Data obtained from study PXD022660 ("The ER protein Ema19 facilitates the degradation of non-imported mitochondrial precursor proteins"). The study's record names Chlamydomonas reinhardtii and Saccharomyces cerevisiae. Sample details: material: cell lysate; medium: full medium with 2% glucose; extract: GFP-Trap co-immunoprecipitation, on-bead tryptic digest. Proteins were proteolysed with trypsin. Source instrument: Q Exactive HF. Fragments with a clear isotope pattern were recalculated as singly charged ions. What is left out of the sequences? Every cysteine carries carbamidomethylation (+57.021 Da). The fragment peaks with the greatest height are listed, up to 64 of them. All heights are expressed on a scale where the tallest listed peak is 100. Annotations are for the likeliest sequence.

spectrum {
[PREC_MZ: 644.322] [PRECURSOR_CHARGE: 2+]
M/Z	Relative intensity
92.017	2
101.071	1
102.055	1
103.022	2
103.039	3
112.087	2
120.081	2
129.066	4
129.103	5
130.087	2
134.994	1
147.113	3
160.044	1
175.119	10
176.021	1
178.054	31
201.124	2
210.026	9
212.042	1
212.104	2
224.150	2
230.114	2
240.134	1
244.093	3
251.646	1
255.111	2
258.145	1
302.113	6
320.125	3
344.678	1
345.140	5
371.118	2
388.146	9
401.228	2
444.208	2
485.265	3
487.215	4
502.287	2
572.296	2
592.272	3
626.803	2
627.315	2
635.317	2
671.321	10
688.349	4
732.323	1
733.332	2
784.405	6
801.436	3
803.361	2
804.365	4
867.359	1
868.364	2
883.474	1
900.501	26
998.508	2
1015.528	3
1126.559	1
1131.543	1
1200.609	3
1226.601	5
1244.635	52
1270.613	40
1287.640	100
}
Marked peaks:
175.119 → y1
502.287 → y4
688.349 → y6
344.678 → y6++
801.436 → y7
900.501 → y8
1015.528 → y9
572.296 → y10++
388.146 → b3
487.215 → b4
671.321 → y6-NH3
784.405 → y7-NH3
883.474 → y8-NH3
998.508 → y9-NH3
1126.559 → y10-NH3
255.111 → b2-H2O
371.118 → b3-NH3
635.317 → precursor-H2O++
1287.640 → precursor
101.071 → imm(Q)
102.055 → imm(E)
112.087 → imm(R-NH3)
Suggested sequence: [+43.0058]-TQDVLGENGRR
Confidence: 90%
Mods: carbamylation on the N-terminus; Protein: Small ribosomal subunit protein uS3 (RPS3, P05750); Location: 55-65; Taxon: Saccharomyces cerevisiae; Precursor neutral mass: 1286.629 Da